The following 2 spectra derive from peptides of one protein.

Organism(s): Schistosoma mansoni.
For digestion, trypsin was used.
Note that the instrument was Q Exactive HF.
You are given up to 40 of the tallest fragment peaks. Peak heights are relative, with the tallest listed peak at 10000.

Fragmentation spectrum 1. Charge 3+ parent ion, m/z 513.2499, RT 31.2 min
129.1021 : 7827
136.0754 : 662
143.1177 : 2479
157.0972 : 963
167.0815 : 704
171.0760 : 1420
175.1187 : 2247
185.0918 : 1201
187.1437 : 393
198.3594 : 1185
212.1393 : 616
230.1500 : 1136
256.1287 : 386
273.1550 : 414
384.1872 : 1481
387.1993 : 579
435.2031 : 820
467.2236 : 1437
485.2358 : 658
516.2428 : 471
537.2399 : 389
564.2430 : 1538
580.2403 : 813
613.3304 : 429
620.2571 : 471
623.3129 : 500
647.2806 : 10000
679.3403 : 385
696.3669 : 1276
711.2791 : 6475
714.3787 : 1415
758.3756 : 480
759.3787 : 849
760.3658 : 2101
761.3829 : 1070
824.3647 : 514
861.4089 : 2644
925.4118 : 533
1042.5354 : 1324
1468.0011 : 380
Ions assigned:
m/z 175.1187: y_1 +R
m/z 435.2031: y_3 +ME
m/z 564.2430: y_4 +E
m/z 711.2791: y_5 +M[+15.9949]
m/z 824.3647: y_6 +I
m/z 925.4118: y_7 +T
m/z 230.1500: b_2 +TK
m/z 613.3304: b_6
m/z 714.3787: b_7 +T
m/z 647.2806: y_5-CH4SO
m/z 760.3658: y_6-CH4SO
m/z 861.4089: y_7-CH4SO
m/z 212.1393: b_2-H2O
m/z 696.3669: b_7-H2O
m/z 256.1287: int. PSA
m/z 384.1872: int. PSAQ
m/z 485.2358: int. PSAQT
Rank 1: TKPSAQTIM[+15.9949]EMER - high, 90%; or TKPSAQTIMEM[+15.9949]ER - very low, 5%
Positional isomers that this scan does not fully resolve.

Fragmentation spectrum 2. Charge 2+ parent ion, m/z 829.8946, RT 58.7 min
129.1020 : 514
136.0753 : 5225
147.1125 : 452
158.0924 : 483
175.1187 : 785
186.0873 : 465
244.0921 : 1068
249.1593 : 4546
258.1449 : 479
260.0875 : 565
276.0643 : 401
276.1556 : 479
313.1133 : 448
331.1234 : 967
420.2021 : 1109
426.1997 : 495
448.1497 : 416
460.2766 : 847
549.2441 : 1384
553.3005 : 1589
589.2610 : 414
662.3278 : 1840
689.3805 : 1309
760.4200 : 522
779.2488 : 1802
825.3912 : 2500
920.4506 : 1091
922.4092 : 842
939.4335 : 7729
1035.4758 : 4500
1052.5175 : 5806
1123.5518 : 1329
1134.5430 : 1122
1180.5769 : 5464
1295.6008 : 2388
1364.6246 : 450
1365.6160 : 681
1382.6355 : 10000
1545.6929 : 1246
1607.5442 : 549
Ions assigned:
m/z 175.1187: y_1 +R
m/z 420.2021: y_3 +MN
m/z 549.2441: y_4 +E
m/z 662.3278: y_5 +L
m/z 825.3912: y_6 +Y
m/z 939.4335: y_7 +N
m/z 1052.5175: y_8 +I
m/z 1123.5518: y_9 +A
m/z 1180.5769: y_10 +G
m/z 1295.6008: y_11 +D
m/z 1382.6355: y_12 +S
m/z 1545.6929: y_13 +Y
m/z 158.0924: y_1-NH3
m/z 922.4092: y_7-NH3
m/z 1364.6246: y_12-H2O
m/z 1365.6160: y_12-NH3
m/z 589.2610: b_6-H2O
m/z 249.1593: a_2
m/z 244.0921: int. DGA
m/z 260.0875: int. SDG
m/z 331.1234: int. SDGA
m/z 136.0753: immonium Y
Rank 1: IYSDGAINYLEMNR - very high, 99%
Probably mixed in: NADM[+15.9949]SEDMQQDAVDC[+57.0215]ATQALEK, charge 3, m/z 829.34; its peaks: y_1 147.1125, b_2 186.0873, y_2 276.1556, b_4 448.1497, y_4 460.2766, y_6 689.3805, y_7 760.4200, b_7 779.2488, y_8 920.4506, y_9 1035.4758, y_10 1134.5430

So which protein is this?
Putative titin (G4V6G9).

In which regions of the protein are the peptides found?
IYSDGAINYLEMNR (619-632), TKPSAQTIMEMER (702-714).

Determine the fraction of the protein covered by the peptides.
27 of 760 residues, which is 4%.